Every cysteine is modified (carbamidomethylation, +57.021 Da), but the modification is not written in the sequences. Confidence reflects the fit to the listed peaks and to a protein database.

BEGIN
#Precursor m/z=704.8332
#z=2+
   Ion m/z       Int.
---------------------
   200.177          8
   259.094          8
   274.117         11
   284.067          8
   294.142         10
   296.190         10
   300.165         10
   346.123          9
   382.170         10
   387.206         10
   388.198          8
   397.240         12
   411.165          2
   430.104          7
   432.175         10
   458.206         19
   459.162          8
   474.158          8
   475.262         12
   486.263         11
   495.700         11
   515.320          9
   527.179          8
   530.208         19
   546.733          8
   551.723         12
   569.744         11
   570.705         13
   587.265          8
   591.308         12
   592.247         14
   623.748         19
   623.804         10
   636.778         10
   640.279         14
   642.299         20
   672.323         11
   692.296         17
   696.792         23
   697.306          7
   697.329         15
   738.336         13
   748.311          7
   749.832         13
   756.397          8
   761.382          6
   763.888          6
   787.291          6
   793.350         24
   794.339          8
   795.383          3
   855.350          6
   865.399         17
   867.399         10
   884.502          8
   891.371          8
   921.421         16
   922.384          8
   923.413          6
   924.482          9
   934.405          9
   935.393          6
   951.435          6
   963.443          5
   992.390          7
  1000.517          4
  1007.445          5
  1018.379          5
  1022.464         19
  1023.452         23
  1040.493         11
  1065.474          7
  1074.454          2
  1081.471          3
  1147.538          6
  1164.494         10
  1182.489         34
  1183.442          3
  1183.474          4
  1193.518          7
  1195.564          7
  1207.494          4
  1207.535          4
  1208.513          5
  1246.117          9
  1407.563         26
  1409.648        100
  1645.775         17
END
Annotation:
m/z 1182.489: y11
m/z 793.350: y7
m/z 1022.464: y10
m/z 692.296: y6
m/z 921.421: y9
m/z 387.206: b3
m/z 1164.494: y11-H2O
m/z 587.265: y5-H2O
Suggested sequence: IICTGATSEEEAK (probable, 90%)
Modifications: only the fixed ones
Chemical formula: C57H97N15O24S
Bond coverage: 5 of 12
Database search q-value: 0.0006
Species: Mus musculus
Stretches of unproven order: G5-A6, S8-K13

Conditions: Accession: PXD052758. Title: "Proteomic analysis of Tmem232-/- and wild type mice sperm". Species of origin: Mus musculus. Experimental condition: material: sperm from caudal epididymis; time: 8 weeks old; multiplexed genotypes: Tmem232 knockout and wild type. enzyme=trypsin. Instrument of acquisition: timsTOF Pro. Processing: isotope clusters collapsed and converted to charge 1; other peaks left as measured.